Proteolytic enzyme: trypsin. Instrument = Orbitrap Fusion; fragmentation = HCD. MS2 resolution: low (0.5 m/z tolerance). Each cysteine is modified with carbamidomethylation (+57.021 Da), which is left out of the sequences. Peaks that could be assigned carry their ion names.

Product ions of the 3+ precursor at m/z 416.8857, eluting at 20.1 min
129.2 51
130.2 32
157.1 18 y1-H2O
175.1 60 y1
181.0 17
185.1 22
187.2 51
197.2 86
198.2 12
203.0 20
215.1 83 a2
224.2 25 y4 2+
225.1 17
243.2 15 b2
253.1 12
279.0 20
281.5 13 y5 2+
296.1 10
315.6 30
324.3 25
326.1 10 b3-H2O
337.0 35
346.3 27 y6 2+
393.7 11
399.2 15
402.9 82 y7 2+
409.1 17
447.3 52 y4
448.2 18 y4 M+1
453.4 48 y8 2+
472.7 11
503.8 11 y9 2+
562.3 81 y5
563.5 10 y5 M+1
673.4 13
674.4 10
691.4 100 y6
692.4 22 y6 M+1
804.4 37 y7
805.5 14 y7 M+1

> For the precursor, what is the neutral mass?
1247.635 Da, found by subtracting 1.00728 from the m/z and multiplying the difference by 3.

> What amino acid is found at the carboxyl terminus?
Arginine (R).

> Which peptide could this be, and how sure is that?
EITTLEDGSKR (confidence 0.99)

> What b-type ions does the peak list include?
b2.